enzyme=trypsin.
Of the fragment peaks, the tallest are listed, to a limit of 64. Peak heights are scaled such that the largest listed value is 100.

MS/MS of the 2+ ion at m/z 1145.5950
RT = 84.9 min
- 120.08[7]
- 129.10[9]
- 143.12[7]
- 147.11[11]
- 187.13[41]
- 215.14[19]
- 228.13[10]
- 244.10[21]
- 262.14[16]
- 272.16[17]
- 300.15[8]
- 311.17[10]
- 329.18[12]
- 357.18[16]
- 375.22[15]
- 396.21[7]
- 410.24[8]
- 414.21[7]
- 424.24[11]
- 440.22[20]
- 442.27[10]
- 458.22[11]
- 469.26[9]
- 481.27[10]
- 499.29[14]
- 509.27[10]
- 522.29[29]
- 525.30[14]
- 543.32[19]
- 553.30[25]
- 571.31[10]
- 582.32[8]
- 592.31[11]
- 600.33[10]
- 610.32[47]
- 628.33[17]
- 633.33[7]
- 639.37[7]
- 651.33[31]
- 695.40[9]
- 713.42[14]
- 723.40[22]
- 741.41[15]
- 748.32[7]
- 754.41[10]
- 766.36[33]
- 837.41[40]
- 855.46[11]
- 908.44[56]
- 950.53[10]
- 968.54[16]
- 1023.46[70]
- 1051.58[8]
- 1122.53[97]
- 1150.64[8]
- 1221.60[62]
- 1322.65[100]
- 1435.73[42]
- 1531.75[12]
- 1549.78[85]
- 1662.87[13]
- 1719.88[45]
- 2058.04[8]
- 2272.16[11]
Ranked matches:
1) TLGEGLGINLTVVDAADEFLDK (98%)
Elemental formula: C101H164N24O36; Calculated mass: 2289.1740 Da; Precursor mass error: +0.6 ppm; Share of listed intensity explained: 79%; Cleavages seen: 17 of 21; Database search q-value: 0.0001; Precursor neutral mass: 2289.175 Da
Peak labels:
262.14	y2 +DK
375.22	y3 +L
522.29	y4 +F
651.33	y5 +E
766.36	y6 +D
908.44	y8 +AA
1023.46	y9 +D
1122.53	y10 +V
1221.60	y11 +V
1322.65	y12 +T
1435.73	y13 +L
1549.78	y14 +N
1662.87	y15 +I
1719.88	y16 +G
215.14	b2 +TL
272.16	b3 +G
458.22	b5 +EG
571.31	b6 +L
628.33	b7 +G
741.41	b8 +I
855.46	b9 +N
968.54	b10 +L
129.10	y1-H2O
633.33	y5-H2O
1531.75	y14-H2O
2058.04	y20-H2O
440.22	b5-H2O
553.30	b6-H2O
610.32	b7-H2O
723.40	b8-H2O
950.53	b10-H2O
1051.58	b11-H2O
1150.64	b12-H2O
543.32	a6
713.42	a8
228.13	int. IN
300.15	int. LGE
311.17	int. NLT-H2O
329.18	int. NLT
357.18	int. LGEG
120.08	immonium F